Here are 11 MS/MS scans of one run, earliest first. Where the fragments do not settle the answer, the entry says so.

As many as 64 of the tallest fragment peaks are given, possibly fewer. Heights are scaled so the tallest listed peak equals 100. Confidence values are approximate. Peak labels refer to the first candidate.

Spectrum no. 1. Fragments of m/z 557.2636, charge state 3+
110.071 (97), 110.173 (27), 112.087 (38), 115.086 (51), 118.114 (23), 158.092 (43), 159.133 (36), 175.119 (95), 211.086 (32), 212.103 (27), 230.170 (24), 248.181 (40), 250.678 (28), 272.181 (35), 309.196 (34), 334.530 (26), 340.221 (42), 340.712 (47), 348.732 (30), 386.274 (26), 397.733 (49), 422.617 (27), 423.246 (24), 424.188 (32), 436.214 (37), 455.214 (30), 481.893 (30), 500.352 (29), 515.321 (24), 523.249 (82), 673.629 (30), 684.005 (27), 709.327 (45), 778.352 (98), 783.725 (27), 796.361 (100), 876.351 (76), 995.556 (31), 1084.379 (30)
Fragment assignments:
y1: 175.119
y4: 436.214
y5: 523.249
y6: 709.327
b1: 386.274
b3 2+: 340.221
b4 2+: 397.733
y1-NH3: 158.092
y7-H3PO4: 778.352
imm(H): 110.071
imm(R-NH3): 112.087
whole tag: 230.170
Ranking:
- [+229.1629]-RRHN[+0.9840]S[+79.9663]WSSSSR (probable)
Modified residues: a TMT 6/10/11-plex tag on the N-terminus, deamidation on N4 and phosphorylation on S5
Chemical formula: C62[13C]4H106N24[15N]O24P
Neutral mass: 1668.769 Da

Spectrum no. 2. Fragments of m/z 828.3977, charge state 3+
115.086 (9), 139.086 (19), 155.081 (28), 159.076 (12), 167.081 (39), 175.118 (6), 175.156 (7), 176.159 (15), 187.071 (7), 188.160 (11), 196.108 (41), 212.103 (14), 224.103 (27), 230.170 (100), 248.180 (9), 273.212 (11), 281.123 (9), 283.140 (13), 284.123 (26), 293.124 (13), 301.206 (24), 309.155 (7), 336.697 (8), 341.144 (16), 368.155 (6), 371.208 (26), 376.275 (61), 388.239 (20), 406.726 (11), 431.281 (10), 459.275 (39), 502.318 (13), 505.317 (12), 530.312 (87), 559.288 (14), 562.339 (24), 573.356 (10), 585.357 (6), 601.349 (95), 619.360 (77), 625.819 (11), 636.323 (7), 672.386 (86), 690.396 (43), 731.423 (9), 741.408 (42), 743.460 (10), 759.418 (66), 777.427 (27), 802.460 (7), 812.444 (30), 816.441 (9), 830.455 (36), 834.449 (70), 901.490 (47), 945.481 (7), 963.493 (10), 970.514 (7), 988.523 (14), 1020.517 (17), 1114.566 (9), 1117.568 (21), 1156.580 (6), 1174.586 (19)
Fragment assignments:
y1: 376.275
y2: 505.317
y3: 562.339
y4: 619.360
y5: 690.396
y6: 777.427
y7: 834.449
y8: 963.493
y9: 1020.517
y10: 1117.568
y10 2+: 559.288
y11: 1174.586
y12 2+: 636.323
b1: 301.206
b2: 388.239
b3: 459.275
b4: 530.312
b5: 601.349
b6: 672.386
b7: 759.418
b8: 830.455
b9: 901.490
b10: 988.523
y5-H2O 2+: 336.697
y7-H2O: 816.441
y8-H2O: 945.481
y11-H2O: 1156.580
b7-H2O: 741.408
b8-H2O: 812.444
b10-H2O: 970.514
b12-H3PO4: 1114.566
a1: 273.212
a3: 431.281
a4: 502.318
a5: 573.356
a7: 731.423
a8: 802.460
internal-PG: 155.081
internal-SA: 159.076
internal-GE: 187.071
internal-GPG: 212.103
internal-PGE: 284.123
internal-PGPG: 309.155
internal-GPGE: 341.144
whole tag: 230.170
Ranking:
- [+229.1629]-ASAAAASAASGS[+79.9663]PGPGEGSAGGEK[+229.1629] (confident)
Modified residues: a TMT 6/10/11-plex tag on the N-terminus, phosphorylation on S12 and a TMT 6/10/11-plex tag on K24
Chemical formula: C93[13C]8H166N27[15N]2O41P
Neutral mass: 2482.171 Da

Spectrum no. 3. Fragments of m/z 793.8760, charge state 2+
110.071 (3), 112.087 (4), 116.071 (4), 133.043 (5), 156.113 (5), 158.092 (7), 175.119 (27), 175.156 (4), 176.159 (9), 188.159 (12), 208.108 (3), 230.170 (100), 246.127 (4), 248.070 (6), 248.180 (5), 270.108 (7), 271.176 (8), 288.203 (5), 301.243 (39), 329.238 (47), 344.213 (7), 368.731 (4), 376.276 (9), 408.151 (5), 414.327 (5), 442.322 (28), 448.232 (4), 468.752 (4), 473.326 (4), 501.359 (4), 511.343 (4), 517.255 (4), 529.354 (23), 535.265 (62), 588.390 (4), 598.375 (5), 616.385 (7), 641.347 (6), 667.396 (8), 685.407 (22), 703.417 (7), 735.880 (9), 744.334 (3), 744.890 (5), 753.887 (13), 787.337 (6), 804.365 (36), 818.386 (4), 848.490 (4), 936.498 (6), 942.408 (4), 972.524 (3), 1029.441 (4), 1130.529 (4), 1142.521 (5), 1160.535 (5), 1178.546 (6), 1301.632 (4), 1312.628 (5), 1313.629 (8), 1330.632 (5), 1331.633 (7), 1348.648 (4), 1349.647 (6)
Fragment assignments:
y1: 175.119
y2: 288.203
y3: 448.232
y4: 535.265
y7: 804.365
b1: 329.238
b2: 442.322
b3: 529.354
b4: 616.385
y1-NH3: 158.092
y2-NH3: 271.176
y4-H2O: 517.255
y7-NH3: 787.337
y11-H3PO4: 1160.535
b3-H2O: 511.343
b4-H2O: 598.375
b5-H3PO4: 685.407
a1: 301.243
a2: 414.327
a3: 501.359
a4: 588.390
p-H3PO4 2+: 744.890
internal-SC[+57.0215]: 248.070
internal-PGD: 270.108
imm(R-NH3): 112.087
imm(C(cam)): 133.043
whole tag: 230.170
Ranking:
- [+229.1629]-VLSSS[+79.9663]PGDSC[+57.0215]LR (confident)
Modified residues: a TMT 6/10/11-plex tag on the N-terminus, phosphorylation on S5 and carbamidomethylation on C10
Chemical formula: C59[13C]4H109N17[15N]O25PS
Neutral mass: 1585.737 Da

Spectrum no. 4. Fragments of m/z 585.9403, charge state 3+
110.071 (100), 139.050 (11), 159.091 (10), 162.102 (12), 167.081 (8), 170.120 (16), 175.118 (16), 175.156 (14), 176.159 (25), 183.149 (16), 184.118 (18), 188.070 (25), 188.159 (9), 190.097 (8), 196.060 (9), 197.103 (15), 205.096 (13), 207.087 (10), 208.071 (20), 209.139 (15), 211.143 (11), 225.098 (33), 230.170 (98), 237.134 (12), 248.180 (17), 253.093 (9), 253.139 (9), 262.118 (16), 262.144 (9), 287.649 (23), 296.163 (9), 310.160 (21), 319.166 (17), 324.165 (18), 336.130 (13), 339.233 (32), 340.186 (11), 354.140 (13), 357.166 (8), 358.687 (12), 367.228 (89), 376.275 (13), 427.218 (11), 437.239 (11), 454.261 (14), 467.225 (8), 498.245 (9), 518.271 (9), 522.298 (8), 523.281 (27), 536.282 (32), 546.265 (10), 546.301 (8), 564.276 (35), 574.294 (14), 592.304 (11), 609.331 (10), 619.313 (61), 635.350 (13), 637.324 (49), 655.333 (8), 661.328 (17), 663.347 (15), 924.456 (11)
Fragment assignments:
y1: 205.096
y2: 262.118
y4: 498.245
y8: 924.456
b1: 367.228
b1 2+: 184.118
b2: 454.261
b3-H3PO4: 523.281
b3-H3PO4 2+: 262.144
b4-H3PO4: 637.324
b4-H3PO4 2+: 319.166
a1: 339.233
internal-SHV: 324.165
internal-ESH-H2O: 336.130
internal-PLE: 340.186
internal-ESH: 354.140
internal-PLES: 427.218
internal-PPLE: 437.239
internal-LESH: 467.225
internal-PLESH: 564.276
internal-PPLESH: 661.328
internal-PLESHV: 663.347
imm(H): 110.071
imm(W): 159.091
whole tag: 230.170
Ranking:
- [+229.1629]-HSS[+79.9663]NPPLESHVGW (confident)
Modified residues: a TMT 6/10/11-plex tag on the N-terminus and phosphorylation on S3
Chemical formula: C72[13C]4H112N20[15N]O25P
Neutral mass: 1754.799 Da

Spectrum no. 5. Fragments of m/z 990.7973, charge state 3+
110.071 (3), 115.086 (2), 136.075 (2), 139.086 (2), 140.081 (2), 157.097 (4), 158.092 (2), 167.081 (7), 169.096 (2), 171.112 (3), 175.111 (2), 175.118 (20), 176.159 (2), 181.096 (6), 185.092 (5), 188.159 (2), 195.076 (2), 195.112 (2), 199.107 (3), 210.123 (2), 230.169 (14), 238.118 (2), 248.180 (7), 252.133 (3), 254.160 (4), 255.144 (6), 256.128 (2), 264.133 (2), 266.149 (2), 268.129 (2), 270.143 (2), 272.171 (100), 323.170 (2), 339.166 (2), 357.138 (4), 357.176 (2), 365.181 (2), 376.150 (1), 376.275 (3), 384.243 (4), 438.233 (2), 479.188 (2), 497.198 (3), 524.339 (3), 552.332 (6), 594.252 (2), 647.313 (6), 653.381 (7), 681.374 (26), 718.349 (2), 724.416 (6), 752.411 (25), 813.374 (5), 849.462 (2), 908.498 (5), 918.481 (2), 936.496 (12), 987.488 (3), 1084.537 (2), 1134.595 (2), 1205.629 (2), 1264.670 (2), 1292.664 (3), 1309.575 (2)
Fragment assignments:
y1: 175.118
y2: 272.171
y5: 647.313
y6: 718.349
y9: 987.488
y10: 1084.537
b2: 384.243
b4: 552.332
b5: 681.374
b6: 752.411
b7: 849.462
b8: 936.496
b10: 1134.595
b11: 1205.629
b12: 1292.664
y1-NH3: 158.092
y2-H2O: 254.160
y2-NH3: 255.144
b8-H2O: 918.481
a4: 524.339
a5: 653.381
a6: 724.416
a8: 908.498
a12: 1264.670
internal-PS-CO: 157.097
internal-PS-H2O: 167.081
internal-PA: 169.096
internal-PT-CO: 171.112
internal-PT-H2O: 181.096
internal-PS: 185.092
internal-PP: 195.112
internal-PT: 199.107
internal-APS-H2O: 238.118
internal-PTA-H2O: 252.133
internal-APS: 256.128
internal-PPA: 266.149
internal-PTA: 270.143
internal-PSGD: 357.138
internal-SPTA: 357.176
internal-PYD: 376.150
internal-PPATA: 438.233
imm(Y): 136.075
whole tag: 230.169
Ranking:
- [+229.1629]-PGPAEAPSPTASPSGDAS[+79.9663]PPATAPYDPR (likely)
- [+229.1629]-PGPAEAPSPTASPS[+79.9663]GDASPPATAPYDPR (unlikely)
The peaks do not settle the modification site.
Neutral mass: 2969.370 Da

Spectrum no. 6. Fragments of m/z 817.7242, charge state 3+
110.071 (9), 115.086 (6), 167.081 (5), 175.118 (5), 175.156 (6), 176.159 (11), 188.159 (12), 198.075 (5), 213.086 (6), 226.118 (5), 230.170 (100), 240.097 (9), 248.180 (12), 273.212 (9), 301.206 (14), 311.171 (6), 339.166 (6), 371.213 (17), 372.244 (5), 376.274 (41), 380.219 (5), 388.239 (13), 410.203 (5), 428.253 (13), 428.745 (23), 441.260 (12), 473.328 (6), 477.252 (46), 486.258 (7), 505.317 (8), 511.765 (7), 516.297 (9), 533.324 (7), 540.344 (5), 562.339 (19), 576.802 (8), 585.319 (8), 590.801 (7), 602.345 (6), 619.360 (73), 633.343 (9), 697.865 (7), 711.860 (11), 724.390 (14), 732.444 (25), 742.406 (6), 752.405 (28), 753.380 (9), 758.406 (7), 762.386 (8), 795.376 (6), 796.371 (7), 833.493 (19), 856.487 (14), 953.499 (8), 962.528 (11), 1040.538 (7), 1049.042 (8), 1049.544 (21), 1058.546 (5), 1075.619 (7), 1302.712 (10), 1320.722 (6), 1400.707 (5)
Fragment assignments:
y1: 376.274
y2: 505.317
y3: 562.339
y4: 619.360
y5: 732.444
y6: 833.493
y7: 962.528
y8: 1075.619
b1: 301.206
b2: 388.239
b3: 516.297
b5 2+: 380.219
b6: 856.487
b6 2+: 428.745
b7 2+: 486.258
b4-H2O: 585.319
b5-NH3: 742.406
b5-H2O 2+: 371.213
b7-H2O: 953.499
b7-H2O 2+: 477.252
b8-H3PO4: 1040.538
a1: 273.212
internal-PN[+0.9840]: 213.086
whole tag: 230.170
Ranking:
- [+229.1629]-ASQSRPN[+0.9840]S[+79.9663]S[+79.9663]ALETLGGEK[+229.1629] (probable)
Modified residues: a TMT 6/10/11-plex tag on the N-terminus, deamidation on N7, phosphorylation on S8, phosphorylation on S9 and a TMT 6/10/11-plex tag on K18
Chemical formula: C90[13C]8H167N25[15N]2O41P2
Neutral mass: 2450.151 Da

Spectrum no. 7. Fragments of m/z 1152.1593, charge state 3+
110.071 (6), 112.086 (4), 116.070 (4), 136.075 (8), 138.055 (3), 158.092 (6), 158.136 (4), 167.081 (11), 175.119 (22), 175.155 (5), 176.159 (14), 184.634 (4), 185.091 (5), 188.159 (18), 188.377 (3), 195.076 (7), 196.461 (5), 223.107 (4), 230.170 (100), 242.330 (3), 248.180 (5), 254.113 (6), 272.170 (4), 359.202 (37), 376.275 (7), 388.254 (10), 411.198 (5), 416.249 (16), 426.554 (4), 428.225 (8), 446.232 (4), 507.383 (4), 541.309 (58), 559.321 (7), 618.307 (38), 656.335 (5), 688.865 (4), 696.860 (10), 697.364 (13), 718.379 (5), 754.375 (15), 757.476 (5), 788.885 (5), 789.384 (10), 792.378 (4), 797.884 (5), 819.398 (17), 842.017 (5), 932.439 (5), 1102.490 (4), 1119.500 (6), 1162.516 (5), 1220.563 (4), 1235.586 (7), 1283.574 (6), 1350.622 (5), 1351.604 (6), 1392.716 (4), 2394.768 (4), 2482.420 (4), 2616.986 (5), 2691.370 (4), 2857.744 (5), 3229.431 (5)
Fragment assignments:
y1: 175.119
y3: 359.202
b1: 416.249
b3: 618.307
b5: 792.378
b8: 1392.716
b8 2+: 696.860
b9 2+: 754.375
y1-NH3: 158.092
y4-H3PO4: 428.225
y5-H3PO4: 541.309
y6-H3PO4: 656.335
y7-H3PO4: 819.398
y10-H3PO4: 1119.500
b10-H3PO4 2+: 788.885
a1: 388.254
internal-PS-H2O: 167.081
internal-PS: 185.091
imm(R-NH3): 112.086
imm(Y): 136.075
whole tag: 230.170
b8 2+ M+1: 697.364
b10-H3PO4 2+ M+1: 789.384
Ranking:
- [+229.1629]-WSDSSK[+229.1629]QDDS[+79.9663]PSGASYGQDYDLS[+79.9663]PSR as its M+1 isotope (likely)
- [+229.1629]-WSDSSK[+229.1629]QDDSPSGASY[+79.9663]GQDYDLS[+79.9663]PSR as its M+1 isotope (unlikely)
- [+229.1629]-WSDSSK[+229.1629]QDDSPSGAS[+79.9663]YGQDYDLS[+79.9663]PSR as its M+1 isotope (unlikely)
- [+229.1629]-WSDSSK[+229.1629]QDDSPS[+79.9663]GASYGQDYDLS[+79.9663]PSR as its M+1 isotope (unlikely)
The peaks do not settle the modification site.
Neutral mass: 3453.456 Da (M+1 peak)

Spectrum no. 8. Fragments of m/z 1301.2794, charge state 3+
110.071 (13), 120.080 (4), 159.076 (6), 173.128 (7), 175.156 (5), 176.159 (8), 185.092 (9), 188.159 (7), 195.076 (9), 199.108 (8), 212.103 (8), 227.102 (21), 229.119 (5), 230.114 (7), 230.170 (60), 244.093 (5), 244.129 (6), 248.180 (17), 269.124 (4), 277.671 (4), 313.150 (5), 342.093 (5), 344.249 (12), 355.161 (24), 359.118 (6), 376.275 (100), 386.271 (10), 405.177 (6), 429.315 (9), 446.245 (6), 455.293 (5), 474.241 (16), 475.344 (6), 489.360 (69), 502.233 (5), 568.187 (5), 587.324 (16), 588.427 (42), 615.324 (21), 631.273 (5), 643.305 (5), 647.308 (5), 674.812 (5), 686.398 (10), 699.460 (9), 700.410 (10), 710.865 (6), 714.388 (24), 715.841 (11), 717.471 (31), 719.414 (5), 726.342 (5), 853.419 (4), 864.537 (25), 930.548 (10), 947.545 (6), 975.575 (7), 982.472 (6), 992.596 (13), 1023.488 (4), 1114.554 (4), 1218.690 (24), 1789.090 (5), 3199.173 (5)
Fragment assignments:
y1: 376.275
y2: 489.360
y3: 588.427
y4: 717.471
y5: 864.537
y6: 992.596
y8: 1218.690
b1: 386.271
y4-H2O: 699.460
y6-NH3: 975.575
b3-H2O: 615.324
b4-H2O: 714.388
internal-GT: 159.076
internal-PE-CO: 199.108
internal-TQ-H2O: 212.103
internal-PE: 227.102
internal-EV: 229.119
internal-TQ: 230.114
internal-QD: 244.093
internal-PEQ: 355.161
internal-QDD: 359.118
internal-EQF: 405.177
internal-PEQF: 502.233
internal-PEQFE: 631.273
imm(F): 120.080
whole tag: 230.170
Ranking:
- [+229.1629]-RC[+57.0215]SVTSM[+15.9949]ESTVSSGTQTT[+79.9663]VQDDPEQFEVIK[+229.1629] as its M+1 isotope (unlikely)
- [+229.1629]-RC[+57.0215]SVTSM[+15.9949]ESTVSSGTQT[+79.9663]TVQDDPEQFEVIK[+229.1629] as its M+1 isotope (unlikely)
- [+229.1629]-RC[+57.0215]SVTSM[+15.9949]ESTVSS[+79.9663]GTQTTVQDDPEQFEVIK[+229.1629] as its M+1 isotope (unlikely)
- [+229.1629]-RC[+57.0215]S[+79.9663]VTSM[+15.9949]ESTVSSGTQTTVQDDPEQFEVIK[+229.1629] as its M+1 isotope (unlikely)
The peaks do not settle the modification site.
Neutral mass: 3900.816 Da (M+1 peak)

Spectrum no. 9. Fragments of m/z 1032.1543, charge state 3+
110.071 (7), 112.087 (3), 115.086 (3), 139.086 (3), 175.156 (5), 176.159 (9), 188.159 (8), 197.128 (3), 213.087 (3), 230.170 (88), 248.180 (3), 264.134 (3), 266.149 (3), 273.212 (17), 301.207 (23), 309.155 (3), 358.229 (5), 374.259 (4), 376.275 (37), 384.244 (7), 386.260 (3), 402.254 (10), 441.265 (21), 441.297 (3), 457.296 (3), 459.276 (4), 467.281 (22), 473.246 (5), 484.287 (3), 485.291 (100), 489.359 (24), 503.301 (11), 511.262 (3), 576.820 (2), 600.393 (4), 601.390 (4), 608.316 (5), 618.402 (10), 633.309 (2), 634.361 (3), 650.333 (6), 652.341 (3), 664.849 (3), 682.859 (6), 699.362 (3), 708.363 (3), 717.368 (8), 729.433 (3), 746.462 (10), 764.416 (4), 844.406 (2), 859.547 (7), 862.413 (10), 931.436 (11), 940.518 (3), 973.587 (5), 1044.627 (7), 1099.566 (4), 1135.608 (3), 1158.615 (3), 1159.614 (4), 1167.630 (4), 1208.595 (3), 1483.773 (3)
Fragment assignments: nothing assigned
Ranking: no peptide assigned
Neutral mass: 3093.441 Da

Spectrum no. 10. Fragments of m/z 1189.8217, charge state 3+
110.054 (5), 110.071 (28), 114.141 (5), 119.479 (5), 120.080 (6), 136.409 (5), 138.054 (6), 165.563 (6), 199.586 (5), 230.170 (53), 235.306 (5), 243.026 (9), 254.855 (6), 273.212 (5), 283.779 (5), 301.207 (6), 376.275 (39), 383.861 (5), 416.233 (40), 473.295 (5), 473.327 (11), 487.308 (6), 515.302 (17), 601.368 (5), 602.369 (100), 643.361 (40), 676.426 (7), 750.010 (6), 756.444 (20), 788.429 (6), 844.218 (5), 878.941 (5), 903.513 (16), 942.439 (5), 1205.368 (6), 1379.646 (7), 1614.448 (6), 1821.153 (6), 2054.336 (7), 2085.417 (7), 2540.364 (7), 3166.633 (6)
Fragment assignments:
y1: 376.275
y3: 602.369
y5: 788.429
b1: 301.207
b2: 416.233
b3: 515.302
b4: 643.361
b5: 756.444
b6: 903.513
a1: 273.212
a3: 487.308
imm(H): 110.071
imm(F): 120.080
whole tag: 230.170
Ranking:
- [+229.1629]-ADVQLFMDDDS[+79.9663]YSHHS[+79.9663]GLEY[+79.9663]ADPEK[+229.1629] (unlikely)
- [+229.1629]-ADVQLFMDDDS[+79.9663]YS[+79.9663]HHS[+79.9663]GLEYADPEK[+229.1629] (unlikely)
- [+229.1629]-ADVQLFMDDDSYS[+79.9663]HHS[+79.9663]GLEY[+79.9663]ADPEK[+229.1629] (unlikely)
- [+229.1629]-ADVQLFMDDDS[+79.9663]YS[+79.9663]HHSGLEY[+79.9663]ADPEK[+229.1629] (unlikely)
The peaks do not settle the modification site.
Neutral mass: 3566.443 Da

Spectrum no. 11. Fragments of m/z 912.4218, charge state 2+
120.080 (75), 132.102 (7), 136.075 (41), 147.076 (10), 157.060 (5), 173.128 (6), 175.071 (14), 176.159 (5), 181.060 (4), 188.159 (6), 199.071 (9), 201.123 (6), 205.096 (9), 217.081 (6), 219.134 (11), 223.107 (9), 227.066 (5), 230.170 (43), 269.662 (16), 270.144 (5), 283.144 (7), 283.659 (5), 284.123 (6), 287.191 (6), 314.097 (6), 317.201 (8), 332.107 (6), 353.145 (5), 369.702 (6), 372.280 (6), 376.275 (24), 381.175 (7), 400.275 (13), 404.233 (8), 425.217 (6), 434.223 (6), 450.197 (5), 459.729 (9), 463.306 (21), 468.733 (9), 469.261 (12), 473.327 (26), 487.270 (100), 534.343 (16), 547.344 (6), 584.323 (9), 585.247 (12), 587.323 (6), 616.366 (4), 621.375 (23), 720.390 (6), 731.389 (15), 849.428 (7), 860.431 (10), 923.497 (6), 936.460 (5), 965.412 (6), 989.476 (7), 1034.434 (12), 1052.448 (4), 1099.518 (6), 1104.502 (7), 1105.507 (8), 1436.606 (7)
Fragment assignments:
y1: 132.102
y2: 219.134
b1: 317.201
b2: 404.233
b3: 585.247
b7: 965.412
b8: 1052.448
y2-H2O: 201.123
b3-H3PO4: 487.270
b4-H3PO4: 584.323
b8-H2O: 1034.434
internal-PGE: 284.123
internal-PPGE: 381.175
imm(F): 120.080
imm(Y): 136.075
whole tag: 230.170
Ranking:
- [+229.1629]-SST[+79.9663]PPGESYFGVSSL (confident)
Modified residues: a TMT 6/10/11-plex tag on the N-terminus and phosphorylation on T3
Chemical formula: C75[13C]4H120N16[15N]O30P
Neutral mass: 1822.829 Da

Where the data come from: Material from Homo sapiens was analysed. The proteins underwent trypsin digestion. MS used: Q Exactive.